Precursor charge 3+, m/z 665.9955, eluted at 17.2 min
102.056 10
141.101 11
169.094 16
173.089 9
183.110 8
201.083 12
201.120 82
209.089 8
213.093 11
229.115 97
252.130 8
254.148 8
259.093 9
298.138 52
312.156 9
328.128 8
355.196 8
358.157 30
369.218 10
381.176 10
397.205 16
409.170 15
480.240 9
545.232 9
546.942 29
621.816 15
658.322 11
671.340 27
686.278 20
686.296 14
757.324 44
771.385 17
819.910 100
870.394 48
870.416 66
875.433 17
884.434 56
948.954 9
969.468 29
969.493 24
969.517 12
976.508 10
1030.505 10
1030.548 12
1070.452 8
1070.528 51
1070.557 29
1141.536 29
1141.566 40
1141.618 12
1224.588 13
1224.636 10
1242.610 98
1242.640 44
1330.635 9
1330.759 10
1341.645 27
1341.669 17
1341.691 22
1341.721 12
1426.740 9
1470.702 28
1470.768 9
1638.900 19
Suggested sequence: VEEPAEVTATVLASRDDHG, almost certain
PTMs: none | Share of listed intensity explained: 67% | Cleavages seen: 15 of 18 | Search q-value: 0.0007 | Source protein: Intercellular adhesion molecule 3 (ICAM3, P32942) | Precursor neutral mass: 1994.965 Da
Fragment ions:
y2: 213.093
y3: 328.128
y6: 686.278
y7: 757.324
y8: 870.416
y9: 969.468
y10: 1070.528
y11: 1141.566
y12: 1242.610
y12^2: 621.816
y13: 1341.669
y13^2: 671.340
y14: 1470.702
y15^2: 771.385
y16^2: 819.910
y16^3: 546.942
y17^2: 884.434
y18^2: 948.954
b2: 229.115
b3: 358.157
y12-H2O: 1224.588
y17-H2O^2: 875.433
a2: 201.120
int. PA-CO: 141.101
int. PA: 169.094
int. TA: 173.089
int. EE: 259.093
int. EPA: 298.138
int. PAEV: 397.205
imm E: 102.056

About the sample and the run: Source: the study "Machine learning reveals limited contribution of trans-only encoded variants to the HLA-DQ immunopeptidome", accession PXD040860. The sample derives from Homo sapiens. Experimental condition: run type: fraction series; strain: IHW09060; material: HLA-homozygous B lymphoblastoid cells; medium: RPMI with 15% fetal bovine serum and sodium pyruvate; extract: HLA-DQ-bound peptides (SPVL3 antibody affinity eluate); fraction: RP-HPLC fraction 21. Digestion: none; peptides measured without protease treatment. Instrument used: TripleTOF 5600.